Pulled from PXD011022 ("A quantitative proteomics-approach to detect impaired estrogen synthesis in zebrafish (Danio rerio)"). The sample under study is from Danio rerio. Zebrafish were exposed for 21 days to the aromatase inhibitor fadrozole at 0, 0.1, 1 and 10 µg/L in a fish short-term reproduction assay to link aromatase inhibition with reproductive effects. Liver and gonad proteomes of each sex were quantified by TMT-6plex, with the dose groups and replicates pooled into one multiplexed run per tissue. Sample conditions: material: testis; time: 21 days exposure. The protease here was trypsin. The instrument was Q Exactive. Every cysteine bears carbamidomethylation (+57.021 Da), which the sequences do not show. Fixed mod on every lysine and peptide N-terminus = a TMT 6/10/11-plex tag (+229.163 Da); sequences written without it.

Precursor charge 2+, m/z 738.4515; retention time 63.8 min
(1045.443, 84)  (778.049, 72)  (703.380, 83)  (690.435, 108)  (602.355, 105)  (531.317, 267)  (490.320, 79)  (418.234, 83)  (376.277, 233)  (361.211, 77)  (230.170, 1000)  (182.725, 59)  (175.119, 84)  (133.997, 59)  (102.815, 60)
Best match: MGLALASLNK - 0.99
Precursor error: -4.2 ppm
Explained intensity: 80%
Cleavages seen: 7 of 9
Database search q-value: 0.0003
Source protein: Small glutamine-rich tetratricopeptide repeat-containing protein alpha isoform X1 (sgta, A0AC58GPI6)
Order not shown by the fragments: L5-A6, S7-L8
Matched peaks:
230.17	intact tag
531.32	b3
376.28	y1
690.44	y4
602.36	b4
418.23	b2
490.32	y2
361.21	b1